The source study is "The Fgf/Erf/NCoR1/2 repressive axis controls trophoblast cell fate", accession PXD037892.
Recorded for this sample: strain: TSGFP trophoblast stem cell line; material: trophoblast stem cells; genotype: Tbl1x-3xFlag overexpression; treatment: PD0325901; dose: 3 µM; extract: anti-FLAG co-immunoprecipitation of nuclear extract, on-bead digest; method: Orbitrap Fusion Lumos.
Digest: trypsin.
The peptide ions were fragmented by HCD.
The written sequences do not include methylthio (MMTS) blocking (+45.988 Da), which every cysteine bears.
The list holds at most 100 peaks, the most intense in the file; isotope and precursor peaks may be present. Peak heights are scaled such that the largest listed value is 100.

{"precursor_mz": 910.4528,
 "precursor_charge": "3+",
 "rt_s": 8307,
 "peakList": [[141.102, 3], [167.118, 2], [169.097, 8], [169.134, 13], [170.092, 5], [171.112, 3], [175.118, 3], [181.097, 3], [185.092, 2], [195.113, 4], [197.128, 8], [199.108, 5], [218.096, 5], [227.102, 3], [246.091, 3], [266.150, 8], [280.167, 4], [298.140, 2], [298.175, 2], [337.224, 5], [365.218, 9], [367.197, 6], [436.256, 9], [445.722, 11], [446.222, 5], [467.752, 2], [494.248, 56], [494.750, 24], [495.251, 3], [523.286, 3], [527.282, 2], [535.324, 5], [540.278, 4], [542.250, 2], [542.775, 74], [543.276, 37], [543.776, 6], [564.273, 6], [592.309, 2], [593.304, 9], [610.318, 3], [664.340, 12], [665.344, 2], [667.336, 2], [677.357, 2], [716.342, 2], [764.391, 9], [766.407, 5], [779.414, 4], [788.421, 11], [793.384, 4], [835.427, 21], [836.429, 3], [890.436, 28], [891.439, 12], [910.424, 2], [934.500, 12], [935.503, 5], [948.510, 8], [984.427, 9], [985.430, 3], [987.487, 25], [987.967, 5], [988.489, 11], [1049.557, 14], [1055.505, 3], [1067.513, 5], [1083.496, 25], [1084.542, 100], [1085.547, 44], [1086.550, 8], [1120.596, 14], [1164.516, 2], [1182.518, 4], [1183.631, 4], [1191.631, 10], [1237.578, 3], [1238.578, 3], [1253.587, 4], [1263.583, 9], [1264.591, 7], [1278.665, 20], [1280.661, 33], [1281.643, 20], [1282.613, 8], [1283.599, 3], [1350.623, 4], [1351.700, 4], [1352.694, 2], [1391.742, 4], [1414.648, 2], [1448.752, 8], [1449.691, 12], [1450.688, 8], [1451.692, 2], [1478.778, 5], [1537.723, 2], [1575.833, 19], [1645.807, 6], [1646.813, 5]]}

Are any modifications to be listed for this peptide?
No modifications to list.

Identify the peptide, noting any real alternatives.
1. VPPLQSSGPACPTPAPVPPPEAPSSFR 0.99

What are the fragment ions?
y1 +R: 175.118
y5: 593.304
y6 +A: 664.340
y7 +E: 793.384
y8 +P: 890.436
y8++: 445.722
y9 +P: 987.487
y9++: 494.248
y10 +P: 1084.542
y10++: 542.775
y11++ +V: 592.309
y12 +P: 1280.661
y13 +A: 1351.700
y14 +P: 1448.752
b2 +VP: 197.128
b5 +PLQ: 535.324
b8 +SSG: 766.407
b10 +PA: 934.500
b11 +C: 1083.496
b15: 1449.691
b17 +PV: 1645.807
y10-NH3: 1067.513
b13-H2O: 1263.583
a2: 169.134
a11: 1055.505
int PA-CO: 141.102
int PP-CO: 167.118
int PA: 169.097
int PT-CO: 171.112
int PT-H2O: 181.097
int PS: 185.092
int PP: 195.113
int PT: 199.108
int PE: 227.102
int PAP: 266.150
int PEA: 298.140
int PAPV: 365.218
int PTPA: 367.197
int PPLQ: 436.256
int PPLQS: 523.286
int PPLQSS: 610.318
y8++ iso1: 446.222
y9++ iso1: 494.750
y9++ iso2: 495.251
y10++ iso1: 543.276
y10++ iso2: 543.776
y6 iso1: 665.344
y8 iso1: 891.439
b10 iso1: 935.503
y9 iso1: 988.489
y10 iso1: 1085.547
y10 iso2: 1086.550
b13-H2O iso1: 1264.591
y13 iso1: 1352.694
b15 iso1: 1450.688
b15 iso2: 1451.692
b17 iso1: 1646.813

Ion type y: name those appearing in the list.
y1, y5, y6, y7, y8, y9, y10, y11, y12, y13 and y14.